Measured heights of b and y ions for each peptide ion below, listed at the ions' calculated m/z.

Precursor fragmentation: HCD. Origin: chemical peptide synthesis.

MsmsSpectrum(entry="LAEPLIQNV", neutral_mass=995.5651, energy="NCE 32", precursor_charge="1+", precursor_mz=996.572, peak_list=[
    (185.13, 3701, "b2"),
    (232.13, 1500, "y2"),
    (314.17, 3301, "b3"),
    (360.19, 3301, "y3"),
    (411.22, 4900, "b4"),
    (524.31, 10000, "b5"),
    (637.39, 5098, "b6"),
    (683.41, 9702, "y6"),
    (765.45, 1801, "b7")
])

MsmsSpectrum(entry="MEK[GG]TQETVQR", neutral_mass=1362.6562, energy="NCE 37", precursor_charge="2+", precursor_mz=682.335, peak_list=[
    (175.12, 2000, "y1"),
    (303.18, 700, "y2"),
    (402.25, 700, "y3"),
    (503.23, 1500, "b3"),
    (503.29, 3000, "y4"),
    (632.34, 2800, "y5"),
    (760.39, 5400, "y6"),
    (861.44, 10000, "y7"),
    (1103.58, 2800, "y8")
])

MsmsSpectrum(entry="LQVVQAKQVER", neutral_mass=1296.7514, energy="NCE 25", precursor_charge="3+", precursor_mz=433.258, peak_list=[
    (175.12, 500, "y1"),
    (242.15, 2500, "b2"),
    (304.16, 100, "y2"),
    (341.22, 300, "b3"),
    (403.23, 300, "y3"),
    (429.74, 900, "y7++"),
    (479.28, 2600, "y8++"),
    (528.81, 10000, "y9++"),
    (531.29, 600, "y4"),
    (592.84, 2900, "y10++"),
    (659.38, 500, "y5"),
    (730.42, 900, "y6"),
    (858.48, 900, "y7"),
    (957.55, 300, "y8")
])

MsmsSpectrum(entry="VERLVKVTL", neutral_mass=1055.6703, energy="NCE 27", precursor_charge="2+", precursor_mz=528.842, peak_list=[
    (132.10, 2100, "y1"),
    (233.15, 10000, "y2"),
    (332.22, 600, "y3"),
    (363.24, 800, "b6++"),
    (385.22, 300, "b3"),
    (412.77, 5698, "b7++"),
    (414.79, 900, "y7++"),
    (460.31, 1100, "y4"),
    (463.30, 6401, "b8++"),
    (498.30, 400, "b4"),
    (597.37, 4199, "b5"),
    (725.47, 7300, "b6"),
    (824.54, 8198, "b7")
])

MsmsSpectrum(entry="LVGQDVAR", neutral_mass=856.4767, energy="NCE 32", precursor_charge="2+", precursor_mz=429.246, peak_list=[
    (175.12, 700, "y1"),
    (213.16, 900, "b2"),
    (246.16, 300, "y2"),
    (345.22, 1300, "y3"),
    (460.25, 800, "y4"),
    (588.31, 500, "y5"),
    (645.33, 10000, "y6"),
    (744.40, 1600, "y7")
])

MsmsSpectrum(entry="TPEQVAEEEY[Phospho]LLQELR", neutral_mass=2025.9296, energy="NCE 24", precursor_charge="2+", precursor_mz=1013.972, peak_list=[
    (175.12, 1700, "y1"),
    (199.11, 600, "b2"),
    (288.20, 1700, "y2"),
    (328.15, 1100, "b3"),
    (417.25, 3101, "y3"),
    (456.21, 3799, "b4"),
    (545.30, 3701, "y4"),
    (555.28, 7402, "b5"),
    (626.31, 3601, "b6"),
    (658.39, 2600, "y5"),
    (755.36, 3000, "b7"),
    (771.47, 1899, "y6"),
    (850.40, 1100, "y13++"),
    (884.40, 1600, "b8"),
    (914.92, 1700, "y14++"),
    (963.45, 3101, "y15++"),
    (1143.54, 2400, "y8"),
    (1256.47, 1000, "b10"),
    (1272.59, 2400, "y9"),
    (1369.56, 1600, "b11"),
    (1401.63, 3501, "y10"),
    (1472.67, 10000, "y11"),
    (1482.64, 1899, "b12"),
    (1571.74, 2700, "y12"),
    (1610.70, 900, "b13"),
    (1739.74, 400, "b14"),
    (1828.84, 200, "y14"),
    (1852.83, 200, "b15")
])

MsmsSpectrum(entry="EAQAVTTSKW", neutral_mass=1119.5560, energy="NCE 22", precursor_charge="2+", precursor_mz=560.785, peak_list=[
    (201.09, 600, "b2"),
    (205.10, 2900, "y1"),
    (329.15, 1300, "b3"),
    (333.19, 600, "y2"),
    (400.18, 1500, "b4"),
    (420.22, 1000, "y3"),
    (458.74, 200, "b9++"),
    (460.75, 1899, "y8++"),
    (496.26, 300, "y9++"),
    (499.25, 1801, "b5"),
    (521.27, 2100, "y4"),
    (600.30, 400, "b6"),
    (622.32, 10000, "y5"),
    (701.35, 200, "b7"),
    (721.39, 3999, "y6"),
    (788.38, 300, "b8"),
    (792.43, 3701, "y7"),
    (916.47, 1100, "b9"),
    (920.48, 1100, "y8"),
    (991.52, 100, "y9")
])

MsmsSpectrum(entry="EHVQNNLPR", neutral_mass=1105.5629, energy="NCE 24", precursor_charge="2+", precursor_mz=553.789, peak_list=[
    (267.11, 7393, "b2"),
    (272.17, 5220, "y2"),
    (366.18, 3914, "b3"),
    (385.26, 870, "y3"),
    (489.27, 3479, "y8++"),
    (494.24, 870, "b4"),
    (499.30, 1305, "y4"),
    (613.34, 3914, "y5"),
    (741.40, 8696, "y6"),
    (835.41, 1305, "b7"),
    (840.47, 10000, "y7")
])

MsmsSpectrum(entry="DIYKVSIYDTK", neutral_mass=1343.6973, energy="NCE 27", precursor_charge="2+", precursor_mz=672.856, peak_list=[
    (147.11, 1600, "y1"),
    (229.12, 3301, "b2"),
    (248.16, 10000, "y2"),
    (363.19, 1500, "y3"),
    (392.18, 1700, "b3"),
    (477.27, 1300, "y8++"),
    (520.28, 800, "b4"),
    (526.25, 2100, "y4"),
    (558.80, 7300, "y9++"),
    (615.34, 1801, "y10++"),
    (619.34, 3701, "b5"),
    (639.33, 1100, "y5"),
    (706.38, 1600, "b6"),
    (726.37, 7700, "y6"),
    (819.46, 800, "b7"),
    (825.44, 9502, "y7"),
    (953.53, 5400, "y8"),
    (982.52, 600, "b8"),
    (1097.55, 5200, "b9"),
    (1116.59, 4900, "y9"),
    (1198.60, 500, "b10")
])

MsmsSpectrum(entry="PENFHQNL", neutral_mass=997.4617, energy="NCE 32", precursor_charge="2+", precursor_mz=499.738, peak_list=[
    (132.10, 2400, "y1"),
    (227.10, 9702, "b2"),
    (246.14, 2000, "y2"),
    (313.14, 2000, "b5++"),
    (341.15, 5298, "b3"),
    (374.20, 1899, "y3"),
    (377.17, 10000, "b6++"),
    (434.19, 6802, "b7++"),
    (488.21, 3201, "b4"),
    (511.26, 5200, "y4"),
    (625.27, 7500, "b5"),
    (658.33, 1500, "y5"),
    (753.33, 4099, "b6"),
    (772.37, 4600, "y6"),
    (867.37, 2500, "b7"),
    (901.42, 6499, "y7")
])

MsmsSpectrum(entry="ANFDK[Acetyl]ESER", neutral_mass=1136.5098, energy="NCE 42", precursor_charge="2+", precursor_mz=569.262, peak_list=[
    (175.12, 10000, "y1"),
    (186.09, 8398, "b2"),
    (304.16, 1600, "y2"),
    (374.17, 1100, "b6++"),
    (391.19, 7002, "y3"),
    (520.24, 4700, "y4"),
    (690.34, 7002, "y5"),
    (805.37, 4800, "y6"),
    (952.44, 1000, "y7"),
    (963.41, 1600, "b8")
])

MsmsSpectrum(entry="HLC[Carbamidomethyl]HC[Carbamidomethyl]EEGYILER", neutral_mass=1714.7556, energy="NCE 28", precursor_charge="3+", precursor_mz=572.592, peak_list=[
    (175.12, 2400, "y1"),
    (251.15, 3000, "b2"),
    (265.67, 300, "y4++"),
    (274.62, 1600, "b4++"),
    (304.16, 1300, "y2"),
    (347.20, 300, "y5++"),
    (354.64, 5298, "b5++"),
    (411.18, 900, "b3"),
    (417.25, 5898, "y3"),
    (419.16, 10000, "b6++"),
    (483.68, 10000, "b7++"),
    (512.19, 7900, "b8++"),
    (530.33, 6299, "y4"),
    (548.24, 4199, "b4"),
    (584.77, 2000, "y9++"),
    (593.72, 4900, "b9++"),
    (650.27, 1300, "b10++"),
    (653.30, 1700, "y10++"),
    (693.39, 2800, "y5"),
    (706.81, 300, "b11++"),
    (708.27, 500, "b5"),
    (733.31, 3501, "y11++"),
    (750.41, 9199, "y6"),
    (771.33, 300, "b12++"),
    (789.86, 3101, "y12++"),
    (837.31, 500, "b6"),
    (879.46, 5698, "y7"),
    (966.36, 300, "b7"),
    (1008.50, 2900, "y8"),
    (1023.38, 800, "b8"),
    (1168.53, 1200, "y9"),
    (1186.44, 600, "b9"),
    (1305.59, 100, "y10")
])

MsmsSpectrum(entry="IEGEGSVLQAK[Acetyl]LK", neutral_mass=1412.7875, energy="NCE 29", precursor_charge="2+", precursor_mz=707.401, peak_list=[
    (147.11, 700, "y1"),
    (243.13, 5898, "b2"),
    (260.20, 1000, "y2"),
    (300.16, 2000, "b3"),
    (429.20, 1000, "b4"),
    (430.30, 1300, "y3"),
    (501.34, 2500, "y4"),
    (586.34, 800, "y11++"),
    (629.40, 3201, "y5"),
    (650.86, 500, "y12++"),
    (672.32, 400, "b7"),
    (742.48, 6499, "y6"),
    (785.40, 100, "b8"),
    (841.55, 2700, "y7"),
    (928.58, 2000, "y8"),
    (985.60, 6602, "y9"),
    (1114.65, 1200, "y10"),
    (1154.61, 400, "b11"),
    (1171.67, 10000, "y11"),
    (1300.71, 1500, "y12")
])

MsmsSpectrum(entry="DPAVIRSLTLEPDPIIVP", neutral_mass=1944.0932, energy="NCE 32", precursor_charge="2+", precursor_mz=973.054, peak_list=[
    (116.07, 2600, "y1"),
    (213.09, 2100, "b2"),
    (215.14, 2800, "y2"),
    (284.12, 1500, "b3"),
    (383.19, 1500, "b4"),
    (477.27, 400, "b9++"),
    (496.28, 300, "b5"),
    (533.82, 300, "b10++"),
    (598.34, 1500, "b11++"),
    (646.86, 300, "b12++"),
    (652.38, 700, "b6"),
    (704.38, 1200, "b13++"),
    (739.41, 400, "b7"),
    (752.90, 3101, "b14++"),
    (809.45, 1000, "b15++"),
    (852.49, 2400, "b8"),
    (865.99, 400, "b16++"),
    (953.54, 1899, "b9"),
    (1066.63, 3999, "b10"),
    (1195.67, 10000, "b11"),
    (1292.72, 1200, "b12"),
    (1293.73, 600, "y12"),
    (1407.75, 5400, "b13"),
    (1617.88, 1200, "b15"),
    (1730.97, 900, "b16")
])